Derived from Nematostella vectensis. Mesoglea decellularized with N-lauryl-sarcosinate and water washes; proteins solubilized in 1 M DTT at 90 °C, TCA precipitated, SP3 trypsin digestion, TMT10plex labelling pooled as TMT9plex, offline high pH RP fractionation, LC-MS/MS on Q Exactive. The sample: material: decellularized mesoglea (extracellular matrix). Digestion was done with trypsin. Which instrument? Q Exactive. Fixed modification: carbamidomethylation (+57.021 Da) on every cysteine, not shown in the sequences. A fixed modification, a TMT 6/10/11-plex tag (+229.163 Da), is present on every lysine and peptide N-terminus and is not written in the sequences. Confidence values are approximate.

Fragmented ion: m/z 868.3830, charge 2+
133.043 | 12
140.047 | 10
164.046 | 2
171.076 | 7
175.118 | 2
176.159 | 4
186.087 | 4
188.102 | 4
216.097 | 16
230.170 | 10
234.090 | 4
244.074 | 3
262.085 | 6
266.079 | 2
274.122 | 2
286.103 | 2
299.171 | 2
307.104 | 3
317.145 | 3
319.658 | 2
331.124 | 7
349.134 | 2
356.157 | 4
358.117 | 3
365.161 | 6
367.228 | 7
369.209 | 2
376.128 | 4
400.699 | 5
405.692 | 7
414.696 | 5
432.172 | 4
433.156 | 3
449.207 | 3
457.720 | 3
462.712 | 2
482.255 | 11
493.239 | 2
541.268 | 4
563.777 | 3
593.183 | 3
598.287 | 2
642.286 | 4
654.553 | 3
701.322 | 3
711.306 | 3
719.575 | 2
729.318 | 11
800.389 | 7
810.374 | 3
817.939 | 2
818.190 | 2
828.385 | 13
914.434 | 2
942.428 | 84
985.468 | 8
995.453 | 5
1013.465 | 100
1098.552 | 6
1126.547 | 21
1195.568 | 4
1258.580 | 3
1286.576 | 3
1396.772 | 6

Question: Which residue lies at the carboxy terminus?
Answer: Aspartate, symbol D.

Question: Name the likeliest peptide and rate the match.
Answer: HDCSVNALCTNTD
Assignment confidence: firm, 99%

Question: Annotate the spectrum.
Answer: y3 (349.134), b1 (367.228), b2 (482.255), b3 (642.286), b4 (729.318), b5 (828.385), b6 (942.428), b7 (1013.465), b8 (1126.547), b8^2 (563.777), b9 (1286.576), y3-H2O (331.124), y4-H2O (432.172), y4-NH3 (433.156), y5-NH3 (593.183), b4-H2O (711.306), b5-H2O (810.374), b6-H2O^2 (462.712), b7-H2O (995.453), a4 (701.322), a5 (800.389), a6 (914.434), a7 (985.468), a8 (1098.552), a9 (1258.580), int NA (186.087), int TN-CO (188.102), int TN (216.097), int CT-CO (234.090), int CT-H2O (244.074), int CT (262.085), int LC (274.122), int NAL (299.171), int TNT (317.145), int CTN-H2O (358.117), int CTN (376.128), Imm-C(cam) (133.043), intact tag (230.170)